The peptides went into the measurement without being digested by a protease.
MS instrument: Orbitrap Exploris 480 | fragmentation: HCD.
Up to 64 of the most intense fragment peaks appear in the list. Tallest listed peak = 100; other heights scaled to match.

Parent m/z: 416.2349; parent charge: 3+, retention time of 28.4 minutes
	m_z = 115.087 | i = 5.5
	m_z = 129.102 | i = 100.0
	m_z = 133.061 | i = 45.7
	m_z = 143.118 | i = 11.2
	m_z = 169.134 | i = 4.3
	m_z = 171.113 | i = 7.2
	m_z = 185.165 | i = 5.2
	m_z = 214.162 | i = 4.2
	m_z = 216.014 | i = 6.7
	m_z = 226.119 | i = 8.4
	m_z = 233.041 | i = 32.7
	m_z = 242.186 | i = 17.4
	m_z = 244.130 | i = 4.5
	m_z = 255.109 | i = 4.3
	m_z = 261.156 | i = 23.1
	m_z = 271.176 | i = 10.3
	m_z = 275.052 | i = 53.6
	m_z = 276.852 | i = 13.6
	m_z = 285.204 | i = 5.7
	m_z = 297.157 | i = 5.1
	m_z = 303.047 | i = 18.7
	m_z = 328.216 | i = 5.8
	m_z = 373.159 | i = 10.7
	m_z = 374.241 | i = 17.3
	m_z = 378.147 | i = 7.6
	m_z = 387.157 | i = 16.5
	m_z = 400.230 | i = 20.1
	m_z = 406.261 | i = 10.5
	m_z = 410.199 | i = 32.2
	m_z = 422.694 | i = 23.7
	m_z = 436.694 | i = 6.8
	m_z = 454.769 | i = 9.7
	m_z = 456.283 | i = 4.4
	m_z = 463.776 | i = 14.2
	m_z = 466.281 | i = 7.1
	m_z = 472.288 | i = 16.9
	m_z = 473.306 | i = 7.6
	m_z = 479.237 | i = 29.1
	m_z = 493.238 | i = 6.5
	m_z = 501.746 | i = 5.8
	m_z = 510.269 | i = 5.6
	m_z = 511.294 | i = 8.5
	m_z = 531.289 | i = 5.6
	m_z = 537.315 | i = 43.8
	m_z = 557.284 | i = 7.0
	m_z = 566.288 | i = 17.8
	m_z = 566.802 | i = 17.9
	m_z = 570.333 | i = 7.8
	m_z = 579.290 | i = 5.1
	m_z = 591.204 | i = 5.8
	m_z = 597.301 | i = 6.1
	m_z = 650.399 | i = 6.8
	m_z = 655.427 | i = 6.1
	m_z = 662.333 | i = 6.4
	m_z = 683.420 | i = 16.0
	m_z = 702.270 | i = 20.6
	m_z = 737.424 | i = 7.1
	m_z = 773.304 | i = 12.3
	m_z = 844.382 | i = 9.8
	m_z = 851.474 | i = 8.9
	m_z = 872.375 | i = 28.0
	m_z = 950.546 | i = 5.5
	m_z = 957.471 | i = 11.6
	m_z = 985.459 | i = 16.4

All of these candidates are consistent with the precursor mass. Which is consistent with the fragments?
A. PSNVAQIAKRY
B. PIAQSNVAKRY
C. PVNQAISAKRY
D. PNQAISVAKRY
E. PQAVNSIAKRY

Answer: E

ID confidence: very strong
Ion assignments: 466.281 y3, 537.315 y4, 650.399 y5, 737.424 y6, 851.474 y7, 950.546 y8, 511.294 y9++, 226.119 b2, 297.157 b3, 510.269 b5, 597.301 b6, 493.238 b5-NH3, 579.290 b6-H2O